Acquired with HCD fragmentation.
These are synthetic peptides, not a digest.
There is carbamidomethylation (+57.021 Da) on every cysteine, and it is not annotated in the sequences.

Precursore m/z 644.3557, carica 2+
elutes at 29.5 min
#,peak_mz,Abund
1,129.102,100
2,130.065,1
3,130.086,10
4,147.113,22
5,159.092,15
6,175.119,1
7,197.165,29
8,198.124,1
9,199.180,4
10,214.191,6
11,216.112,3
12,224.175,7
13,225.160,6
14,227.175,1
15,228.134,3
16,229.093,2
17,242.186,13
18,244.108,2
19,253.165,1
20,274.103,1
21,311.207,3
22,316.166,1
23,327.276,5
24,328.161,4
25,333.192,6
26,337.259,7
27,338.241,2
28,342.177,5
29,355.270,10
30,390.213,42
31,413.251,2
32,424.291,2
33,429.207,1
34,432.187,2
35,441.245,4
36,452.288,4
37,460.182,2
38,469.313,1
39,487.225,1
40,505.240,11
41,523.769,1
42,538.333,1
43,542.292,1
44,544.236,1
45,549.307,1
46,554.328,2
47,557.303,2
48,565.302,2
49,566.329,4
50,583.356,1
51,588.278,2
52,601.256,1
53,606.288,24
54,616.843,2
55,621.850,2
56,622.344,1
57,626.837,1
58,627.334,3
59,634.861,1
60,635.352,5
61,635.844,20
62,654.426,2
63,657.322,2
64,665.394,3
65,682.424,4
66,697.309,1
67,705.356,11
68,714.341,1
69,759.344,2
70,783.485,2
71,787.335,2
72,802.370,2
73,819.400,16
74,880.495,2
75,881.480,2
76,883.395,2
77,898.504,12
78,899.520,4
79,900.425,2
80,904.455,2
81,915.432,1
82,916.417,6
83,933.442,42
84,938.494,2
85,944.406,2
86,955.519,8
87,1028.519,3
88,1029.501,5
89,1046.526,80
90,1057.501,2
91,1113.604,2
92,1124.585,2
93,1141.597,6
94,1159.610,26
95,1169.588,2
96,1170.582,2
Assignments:
  129.102 y(1)-H2O
  130.086 y(1)-NH3
  147.113 y(1)
  159.092 immonium W
  199.180 internal II-CO
  214.191 a(2)
  216.112 internal GW-CO
  224.175 b(2)-H2O
  225.160 b(2)-NH3
  227.175 internal II
  228.134 internal IN
  229.093 internal NN
  242.186 b(2)
  244.108 internal GW
  274.103 internal TDG
  316.166 y(2)-NH3
  327.276 a(3)
  328.161 internal NNV
  333.192 y(2)
  337.259 b(3)-H2O
  338.241 b(3)-NH3
  342.177 internal INN
  355.270 b(3)
  390.213 y(3)
  429.207 internal NNVT
  441.245 internal INNV
  452.288 b(4)-NH3
  460.182 internal TDGW
  469.313 b(4)
  487.225 y(4)-H2O
  505.240 y(4)
  523.769 y(9)²⁺
  566.329 b(5)-NH3
  583.356 b(5)
  588.278 y(5)-H2O
  606.288 y(5)
  635.352 parent-H2O²⁺
  635.844 parent-NH3²⁺
  654.426 a(6)
  665.394 b(6)-NH3
  682.424 b(6)
  705.356 y(6)
  802.370 y(7)-NH3
  819.400 y(7)
  880.495 b(8)-H2O
  881.480 b(8)-NH3
  898.504 b(8)
  915.432 y(8)-H2O
  916.417 y(8)-NH3
  933.442 y(8)
  938.494 b(9)-NH3
  955.519 b(9)
  1028.519 y(9)-H2O
  1029.501 y(9)-NH3
  1046.526 y(9)
  1113.604 a(10)
  1141.597 b(10)
  1159.610 y(10)
What it could be:
- KIINNVTDGWK: 99%
Chemical formula: C58H94N16O17
Calculated monoisotopic mass: 1286.6983 Da
Stretches of unproven order: none